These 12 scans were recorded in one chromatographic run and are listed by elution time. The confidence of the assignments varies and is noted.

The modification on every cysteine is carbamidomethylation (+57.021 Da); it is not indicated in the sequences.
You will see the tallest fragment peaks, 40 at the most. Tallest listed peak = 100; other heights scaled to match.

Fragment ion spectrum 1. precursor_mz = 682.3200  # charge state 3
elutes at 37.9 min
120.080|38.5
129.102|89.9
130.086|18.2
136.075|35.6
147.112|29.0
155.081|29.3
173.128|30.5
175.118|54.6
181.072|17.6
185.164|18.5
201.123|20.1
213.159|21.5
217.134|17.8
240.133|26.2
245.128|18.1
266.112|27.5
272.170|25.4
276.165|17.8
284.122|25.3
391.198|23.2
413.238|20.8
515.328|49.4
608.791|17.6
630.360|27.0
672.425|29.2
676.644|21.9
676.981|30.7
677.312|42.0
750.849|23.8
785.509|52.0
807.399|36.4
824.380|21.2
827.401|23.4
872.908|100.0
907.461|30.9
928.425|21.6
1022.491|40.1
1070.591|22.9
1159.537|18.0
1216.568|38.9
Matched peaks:
m/z 175.12: y1
m/z 515.33: y4
m/z 630.36: y5
m/z 907.46: y7
m/z 1022.49: y8
m/z 1159.54: y9
m/z 1216.57: y10
m/z 608.79: y10++
m/z 677.31: y11++
m/z 750.85: y12++
m/z 824.38: y13++
m/z 872.91: y14++
m/z 928.43: y15-H2O++
m/z 284.12: b2-NH3
m/z 676.64: prec-NH3+++
m/z 185.16: LV-CO internal
m/z 213.16: LV internal
m/z 217.13: PF-CO internal
m/z 245.13: PF internal
m/z 120.08: F immonium
m/z 136.08: Y immonium
m/z 676.98: prec-NH3+++ M+1
Top candidate: (carb)-KEPFFHGHDNYDQLVR
Assignment confidence: 0.99
Other candidates: none
Calculated monoisotopic mass: 2043.9551 Da | Intensity explained: 57% | Cleavages seen: 11 of 15

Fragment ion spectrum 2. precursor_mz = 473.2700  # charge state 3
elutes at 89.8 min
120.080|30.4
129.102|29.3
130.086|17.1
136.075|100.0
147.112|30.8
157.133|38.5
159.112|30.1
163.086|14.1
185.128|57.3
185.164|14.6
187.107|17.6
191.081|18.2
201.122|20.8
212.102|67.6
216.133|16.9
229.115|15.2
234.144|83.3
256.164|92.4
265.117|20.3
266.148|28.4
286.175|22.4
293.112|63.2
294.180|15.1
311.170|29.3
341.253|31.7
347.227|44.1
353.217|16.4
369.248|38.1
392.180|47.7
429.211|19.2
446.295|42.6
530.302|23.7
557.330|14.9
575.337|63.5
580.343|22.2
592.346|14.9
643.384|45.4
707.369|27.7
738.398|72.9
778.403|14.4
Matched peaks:
m/z 147.11: y1
m/z 234.14: y2
m/z 347.23: y3
m/z 446.30: y4
m/z 575.34: y5
m/z 738.40: y6
m/z 185.13: b2
m/z 256.16: b3
m/z 369.25: b4
m/z 580.34: b6
m/z 129.10: y1-H2O
m/z 130.09: y1-NH3
m/z 216.13: y2-H2O
m/z 557.33: y5-H2O
m/z 157.13: a2
m/z 341.25: a4
m/z 201.12: IS internal
m/z 212.10: PN internal
m/z 229.12: EV internal
m/z 265.12: YE-CO internal
m/z 293.11: YE internal
m/z 311.17: PNV internal
m/z 353.22: AALP internal
m/z 392.18: VYE internal
m/z 136.08: Y immonium
Top candidate: LAALPNVYEVISK picked at isotope +1
Assignment confidence: 0.70
Other candidates: LAALPN(deam)VYEVISK - 0.20

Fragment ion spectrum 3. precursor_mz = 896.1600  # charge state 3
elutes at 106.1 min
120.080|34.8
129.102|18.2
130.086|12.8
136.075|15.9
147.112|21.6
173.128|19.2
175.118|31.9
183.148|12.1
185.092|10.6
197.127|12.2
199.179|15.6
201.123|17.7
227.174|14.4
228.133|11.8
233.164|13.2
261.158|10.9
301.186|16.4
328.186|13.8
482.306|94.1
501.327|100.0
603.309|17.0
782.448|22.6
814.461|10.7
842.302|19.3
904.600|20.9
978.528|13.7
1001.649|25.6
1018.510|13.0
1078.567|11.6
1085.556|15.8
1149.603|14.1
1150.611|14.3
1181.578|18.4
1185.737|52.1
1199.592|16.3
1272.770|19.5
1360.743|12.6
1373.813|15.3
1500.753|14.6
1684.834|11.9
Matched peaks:
m/z 175.12: y1
m/z 482.31: y4
m/z 904.60: y8
m/z 1001.65: y9
m/z 501.33: y9++
m/z 1185.74: y11
m/z 1272.77: y12
m/z 1373.81: y13
m/z 782.45: b7
m/z 1085.56: b10
m/z 1199.59: b11
m/z 1500.75: b14
m/z 1684.83: b16
m/z 1181.58: b11-H2O
m/z 173.13: IS-CO internal
m/z 185.09: SP internal
m/z 197.13: PV internal
m/z 199.18: LI-CO internal
m/z 201.12: IS internal
m/z 227.17: LI internal
m/z 228.13: NL internal
Top candidate: IRDNLGISTDNLTSPSPPVLIPPLR picked at isotope +1
Assignment confidence: 0.85
Other candidates: none
Calculated monoisotopic mass: 2684.4861 Da | Intensity explained: 65% | Cleavages seen: 10 of 24

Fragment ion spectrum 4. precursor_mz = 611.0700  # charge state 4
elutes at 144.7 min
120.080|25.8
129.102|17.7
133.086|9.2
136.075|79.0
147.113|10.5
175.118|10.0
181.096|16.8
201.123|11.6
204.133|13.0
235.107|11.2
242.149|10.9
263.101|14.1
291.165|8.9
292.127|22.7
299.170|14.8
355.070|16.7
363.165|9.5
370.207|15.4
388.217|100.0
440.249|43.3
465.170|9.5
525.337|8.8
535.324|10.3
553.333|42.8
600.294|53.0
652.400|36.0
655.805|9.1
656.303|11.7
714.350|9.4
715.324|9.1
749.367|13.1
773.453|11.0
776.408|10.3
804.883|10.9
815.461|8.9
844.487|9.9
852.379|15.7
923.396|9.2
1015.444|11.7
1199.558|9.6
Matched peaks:
m/z 147.11: y1
m/z 204.13: y2
m/z 291.17: y3
m/z 388.22: y4
m/z 600.29: y6
m/z 715.32: y7
m/z 852.38: y8
m/z 1015.44: y9
m/z 1199.56: y11
m/z 749.37: y14++
m/z 440.25: b4
m/z 553.33: b5
m/z 652.40: b6
m/z 815.46: b7
m/z 129.10: y1-H2O
m/z 370.21: y4-H2O
m/z 655.81: y12-NH3++
m/z 804.88: y15-NH3++
m/z 181.10: b2-H2O
m/z 535.32: b5-H2O
m/z 525.34: a5
m/z 242.15: LQ internal
m/z 292.13: YQ internal
m/z 299.17: QAV internal
m/z 363.17: YQA internal
m/z 465.17: HDPD internal
m/z 136.08: Y immonium
m/z 656.30: y12-NH3++ M+1
Top candidate: PTLQLVYQAVQALYHDPDPSGK picked at isotope +1
Assignment confidence: 0.90
Other candidates: none
Calculated monoisotopic mass: 2439.2434 Da | Intensity explained: 81% | Cleavages seen: 14 of 21

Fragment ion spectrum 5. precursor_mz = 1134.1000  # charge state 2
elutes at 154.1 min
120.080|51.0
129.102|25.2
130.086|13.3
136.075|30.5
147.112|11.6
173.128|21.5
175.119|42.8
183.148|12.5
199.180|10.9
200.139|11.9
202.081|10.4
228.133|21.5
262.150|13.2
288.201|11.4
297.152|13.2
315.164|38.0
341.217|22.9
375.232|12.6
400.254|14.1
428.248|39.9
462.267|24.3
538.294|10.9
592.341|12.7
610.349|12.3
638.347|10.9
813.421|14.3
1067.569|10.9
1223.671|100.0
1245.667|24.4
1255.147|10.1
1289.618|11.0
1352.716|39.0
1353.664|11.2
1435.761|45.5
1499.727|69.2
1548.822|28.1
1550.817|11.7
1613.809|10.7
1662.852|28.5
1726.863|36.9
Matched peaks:
m/z 175.12: y1
m/z 262.15: y2
m/z 375.23: y3
m/z 538.29: y4
m/z 813.42: y6
m/z 1223.67: y10
m/z 1352.72: y11
m/z 1726.86: y14
m/z 315.16: b3
m/z 428.25: b4
m/z 297.15: b3-H2O
m/z 638.35: b6-NH3
m/z 173.13: a2
m/z 400.25: a4
m/z 200.14: NL-CO internal
m/z 202.08: SN internal
m/z 228.13: NL internal
m/z 341.22: NLL internal
m/z 120.08: F immonium
m/z 136.08: Y immonium
Top candidate: ISNLLNIM(ox)EPSLLQFYISR
Assignment confidence: 0.99
Other candidates: none
Calculated monoisotopic mass: 2266.2031 Da | Intensity explained: 58% | Cleavages seen: 10 of 18

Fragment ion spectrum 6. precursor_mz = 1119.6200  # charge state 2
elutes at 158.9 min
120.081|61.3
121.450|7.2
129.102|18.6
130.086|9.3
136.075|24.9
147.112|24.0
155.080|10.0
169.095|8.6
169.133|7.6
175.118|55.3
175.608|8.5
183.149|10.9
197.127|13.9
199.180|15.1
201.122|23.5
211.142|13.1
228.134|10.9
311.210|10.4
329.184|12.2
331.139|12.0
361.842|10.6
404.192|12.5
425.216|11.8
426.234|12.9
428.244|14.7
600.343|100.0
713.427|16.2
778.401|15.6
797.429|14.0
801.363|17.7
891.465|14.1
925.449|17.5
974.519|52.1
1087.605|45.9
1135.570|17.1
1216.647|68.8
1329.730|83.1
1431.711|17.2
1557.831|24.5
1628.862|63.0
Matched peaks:
m/z 175.12: y1
m/z 600.34: y5
m/z 713.43: y6
m/z 974.52: y9
m/z 1087.61: y10
m/z 1216.65: y11
m/z 1329.73: y12
m/z 1557.83: y14
m/z 778.40: b9-H2O
m/z 199.18: a2
m/z 155.08: GP internal
m/z 183.15: LP-CO internal
m/z 201.12: LS internal
m/z 211.14: LP internal
m/z 426.23: PLQS internal
Top candidate: LLGPSAAADILQ(deam)LSSSLPLQSR
Assignment confidence: 0.90
Other candidates: none
Calculated monoisotopic mass: 2237.2267 Da | Intensity explained: 55% | Cleavages seen: 8 of 21

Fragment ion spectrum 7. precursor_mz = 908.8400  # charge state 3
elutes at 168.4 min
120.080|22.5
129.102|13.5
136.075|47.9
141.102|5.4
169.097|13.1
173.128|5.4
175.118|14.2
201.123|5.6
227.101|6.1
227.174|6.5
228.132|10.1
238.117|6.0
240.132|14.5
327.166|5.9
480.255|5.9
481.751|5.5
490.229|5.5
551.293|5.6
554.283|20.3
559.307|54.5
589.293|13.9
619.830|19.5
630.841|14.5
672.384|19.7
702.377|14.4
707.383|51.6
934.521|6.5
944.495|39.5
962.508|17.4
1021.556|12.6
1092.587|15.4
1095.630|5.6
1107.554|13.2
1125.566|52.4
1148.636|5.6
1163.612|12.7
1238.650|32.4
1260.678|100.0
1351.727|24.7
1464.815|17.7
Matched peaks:
m/z 559.31: y5
m/z 672.38: y6
m/z 934.52: y8
m/z 1021.56: y9
m/z 1092.59: y10
m/z 1163.61: y11
m/z 1260.68: y12
m/z 630.84: y12++
m/z 480.26: b4
m/z 551.29: b5
m/z 707.38: b7
m/z 962.51: b10
m/z 481.75: b10++
m/z 1125.57: b11
m/z 1238.65: b12
m/z 619.83: b12++
m/z 1351.73: b13
m/z 1464.82: b14
m/z 129.10: y1-H2O
m/z 944.50: b10-H2O
m/z 1107.55: b11-H2O
m/z 554.28: b11-H2O++
m/z 141.10: PA-CO internal
m/z 169.10: PA internal
m/z 227.10: PE internal
m/z 227.17: LL internal
m/z 228.13: AGV internal
m/z 240.13: PAA internal
m/z 327.17: PAAS internal
m/z 490.23: PAASY internal
m/z 589.29: PAASYV internal
m/z 136.08: Y immonium
Top candidate: (carb)-SLVHAGVPASYLLIPAASYVLPEVSK
Assignment confidence: 0.90
Other candidates: none
Calculated monoisotopic mass: 2723.4898 Da | Intensity explained: 90% | Cleavages seen: 14 of 25

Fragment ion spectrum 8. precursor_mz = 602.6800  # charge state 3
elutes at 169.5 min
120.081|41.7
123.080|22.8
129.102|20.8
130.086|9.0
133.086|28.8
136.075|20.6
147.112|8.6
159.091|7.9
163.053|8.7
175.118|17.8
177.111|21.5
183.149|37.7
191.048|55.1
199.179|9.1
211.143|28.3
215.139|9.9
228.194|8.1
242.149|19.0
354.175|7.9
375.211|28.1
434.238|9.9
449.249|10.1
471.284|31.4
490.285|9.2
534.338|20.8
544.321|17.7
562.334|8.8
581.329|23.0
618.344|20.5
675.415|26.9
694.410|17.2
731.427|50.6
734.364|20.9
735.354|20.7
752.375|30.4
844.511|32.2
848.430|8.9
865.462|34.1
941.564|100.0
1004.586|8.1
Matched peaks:
m/z 147.11: y1
m/z 490.29: y4
m/z 618.34: y5
m/z 731.43: y6
m/z 844.51: y7
m/z 941.56: y8
m/z 471.28: y8++
m/z 191.05: b1
m/z 752.38: b6
m/z 865.46: b7
m/z 129.10: y1-H2O
m/z 130.09: y1-NH3
m/z 694.41: y12-H2O++
m/z 734.36: b6-H2O
m/z 163.05: a1
m/z 183.15: PL-CO internal
m/z 211.14: PL internal
m/z 215.14: TI internal
m/z 242.15: LQ internal
m/z 449.25: PLHT internal
m/z 562.33: PLHTI internal
m/z 581.33: PLLQE internal
m/z 675.42: PLHTII internal
Top candidate: (carb)-M(ox)PLHTIIPLLQELTK
Assignment confidence: 0.90
Other candidates: none
Calculated monoisotopic mass: 1805.0121 Da | Intensity explained: 67% | Cleavages seen: 8 of 14

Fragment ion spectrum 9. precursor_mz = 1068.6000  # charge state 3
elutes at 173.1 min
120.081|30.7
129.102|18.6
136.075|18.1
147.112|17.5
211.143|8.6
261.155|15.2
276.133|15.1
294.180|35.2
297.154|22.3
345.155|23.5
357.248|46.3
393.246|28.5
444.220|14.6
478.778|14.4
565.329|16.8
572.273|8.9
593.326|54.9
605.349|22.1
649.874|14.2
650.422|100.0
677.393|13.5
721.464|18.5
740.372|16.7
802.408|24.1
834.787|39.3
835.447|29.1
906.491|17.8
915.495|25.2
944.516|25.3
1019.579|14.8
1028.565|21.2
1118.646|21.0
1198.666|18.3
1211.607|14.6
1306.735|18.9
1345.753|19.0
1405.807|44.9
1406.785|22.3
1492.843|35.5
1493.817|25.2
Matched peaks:
m/z 147.11: y1
m/z 357.25: y3
m/z 650.42: y6
m/z 721.46: y7
m/z 1405.81: y14
m/z 1492.84: y15
m/z 593.33: b6
m/z 129.10: y1-H2O
m/z 1118.65: y11-H2O
m/z 565.33: a6
m/z 294.18: PPV internal
m/z 393.25: PPVV internal
Top candidate: EAPPVVPPLAN(deam)AISAALVSPATSQSIAPPVPLK
Assignment confidence: 0.35
Other candidates: EAPPVVPPLANAISAALVSPATSQSIAPPVPLK picked at isotope +1 - 0.20; EAPPVVPPLANAISAALVSPATSQ(deam)SIAPPVPLK - 0.05

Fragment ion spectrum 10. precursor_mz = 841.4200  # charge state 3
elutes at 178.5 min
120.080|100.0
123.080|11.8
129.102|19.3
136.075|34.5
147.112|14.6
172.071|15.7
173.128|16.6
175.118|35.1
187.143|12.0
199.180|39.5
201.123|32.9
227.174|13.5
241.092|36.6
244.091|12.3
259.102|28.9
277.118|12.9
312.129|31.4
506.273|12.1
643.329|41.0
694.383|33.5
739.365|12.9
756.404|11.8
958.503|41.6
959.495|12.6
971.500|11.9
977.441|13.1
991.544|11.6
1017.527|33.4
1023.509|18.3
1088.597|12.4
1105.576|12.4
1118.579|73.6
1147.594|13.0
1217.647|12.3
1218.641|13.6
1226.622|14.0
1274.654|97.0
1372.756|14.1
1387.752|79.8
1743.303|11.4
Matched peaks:
m/z 175.12: y1
m/z 506.27: y4
m/z 643.33: y5
m/z 756.40: y6
m/z 1017.53: y8
m/z 1118.58: y9
m/z 1217.65: y10
m/z 1274.65: y11
m/z 1387.75: y12
m/z 694.38: y12++
m/z 958.50: y17++
m/z 172.07: b2
m/z 259.10: b3
m/z 241.09: b3-H2O
m/z 312.13: b4-H2O
m/z 173.13: VT-CO internal
m/z 199.18: IL-CO internal
m/z 201.12: VT internal
m/z 227.17: IL internal
m/z 244.09: EN internal
m/z 277.12: FE internal
m/z 120.08: F immonium
m/z 1218.64: y10 M+1
Top candidate: GNSAFETAENILGVTNFIHMLSR picked at isotope +1
Assignment confidence: 0.90
Other candidates: none
Calculated monoisotopic mass: 2520.2431 Da | Intensity explained: 77% | Cleavages seen: 12 of 22

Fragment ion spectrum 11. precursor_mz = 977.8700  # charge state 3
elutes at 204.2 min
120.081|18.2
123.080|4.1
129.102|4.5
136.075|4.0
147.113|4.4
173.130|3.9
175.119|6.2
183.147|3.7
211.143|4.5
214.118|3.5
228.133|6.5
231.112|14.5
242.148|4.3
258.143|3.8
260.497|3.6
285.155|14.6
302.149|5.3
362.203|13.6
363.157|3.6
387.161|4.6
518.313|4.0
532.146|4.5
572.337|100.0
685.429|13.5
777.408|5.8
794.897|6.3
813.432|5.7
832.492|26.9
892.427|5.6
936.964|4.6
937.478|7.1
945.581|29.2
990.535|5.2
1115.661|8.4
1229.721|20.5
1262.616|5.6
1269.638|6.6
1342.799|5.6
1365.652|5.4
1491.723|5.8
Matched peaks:
m/z 147.11: y1
m/z 362.20: y3
m/z 572.34: y5
m/z 685.43: y6
m/z 832.49: y7
m/z 945.58: y8
m/z 1115.66: y10
m/z 1229.72: y11
m/z 1342.80: y12
m/z 892.43: b9
m/z 1262.62: b12
m/z 129.10: y1-H2O
m/z 258.14: y2-NH3
m/z 231.11: b2-H2O
m/z 302.15: b3-H2O
m/z 211.14: IP internal
m/z 214.12: NV internal
m/z 228.13: LN internal
m/z 242.15: QL internal
m/z 285.16: ING internal
m/z 120.08: F immonium
Top candidate: FTAPSMASVLEQLNVINGILFIPLSQK picked at isotope +1
Assignment confidence: 0.90
Other candidates: none
Calculated monoisotopic mass: 2929.5987 Da | Intensity explained: 77% | Cleavages seen: 11 of 26

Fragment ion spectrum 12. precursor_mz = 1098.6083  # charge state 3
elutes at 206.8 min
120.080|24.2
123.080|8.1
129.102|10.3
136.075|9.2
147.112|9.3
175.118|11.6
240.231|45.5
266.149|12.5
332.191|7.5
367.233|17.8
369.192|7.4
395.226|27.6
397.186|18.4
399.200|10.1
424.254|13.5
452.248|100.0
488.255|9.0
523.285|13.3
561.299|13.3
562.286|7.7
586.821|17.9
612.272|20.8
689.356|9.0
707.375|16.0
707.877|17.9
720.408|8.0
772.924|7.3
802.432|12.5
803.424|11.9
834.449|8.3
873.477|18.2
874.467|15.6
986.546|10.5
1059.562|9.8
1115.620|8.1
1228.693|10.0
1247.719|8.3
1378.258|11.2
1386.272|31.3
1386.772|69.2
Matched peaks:
m/z 147.11: y1
m/z 332.19: y3
m/z 561.30: y5
m/z 689.36: y6
m/z 802.43: y7
m/z 873.48: y8
m/z 986.55: y9
m/z 1386.27: y27++
m/z 395.23: b4
m/z 452.25: b5
m/z 523.29: b6
m/z 129.10: y1-H2O
m/z 367.23: a4
m/z 424.25: a5
m/z 266.15: APP internal
m/z 397.19: PPAM internal
m/z 1386.77: y27++ M+1
Top candidate: (pyro)-QGLLGAPPAMPLLNGPALSTALLQLALQTQGQK
Assignment confidence: 0.90
Other candidates: none
Calculated monoisotopic mass: 3292.8217 Da | Intensity explained: 56% | Cleavages seen: 10 of 32

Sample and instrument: Sample origin: Homo sapiens. The protein sample was treated with trypsin for digestion. How were the ions fragmented? By HCD.